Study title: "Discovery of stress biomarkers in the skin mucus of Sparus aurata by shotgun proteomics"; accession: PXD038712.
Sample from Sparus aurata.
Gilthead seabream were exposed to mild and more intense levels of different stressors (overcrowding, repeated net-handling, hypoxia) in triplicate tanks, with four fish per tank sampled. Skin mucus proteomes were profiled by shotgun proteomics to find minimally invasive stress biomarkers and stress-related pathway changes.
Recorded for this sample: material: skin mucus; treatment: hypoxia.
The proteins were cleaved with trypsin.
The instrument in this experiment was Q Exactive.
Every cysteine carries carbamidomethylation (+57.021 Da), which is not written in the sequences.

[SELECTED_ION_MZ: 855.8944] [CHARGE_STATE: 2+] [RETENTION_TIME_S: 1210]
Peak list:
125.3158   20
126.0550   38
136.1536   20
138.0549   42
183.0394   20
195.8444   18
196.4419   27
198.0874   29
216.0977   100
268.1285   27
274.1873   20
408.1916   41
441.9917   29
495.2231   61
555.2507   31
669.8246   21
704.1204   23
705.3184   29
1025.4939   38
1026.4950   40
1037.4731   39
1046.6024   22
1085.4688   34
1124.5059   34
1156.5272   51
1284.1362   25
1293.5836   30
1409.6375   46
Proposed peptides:
1. GSATTHMSTQTISCTK, probability 0.90
Monoisotopic mass: 1709.7713 Da
Precursor mass error: +1.7 ppm
Matched intensity: 48%
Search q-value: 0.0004
Observed mass: 1709.774 Da
Cleavage: one end was not made by the enzyme
Order taken from the database: G1-A3, S8-I12, C14-K16
Peak labels: 408.19: y3+ | 495.22: y4+ | 1025.49: y9+ | 1156.53: y10+ | 1293.58: y11+ | 216.10: b3+ | 555.25: b6+ | 198.09: b3-H2O+ | 1085.47: b11-H2O+ | 1026.50: y9+ isotope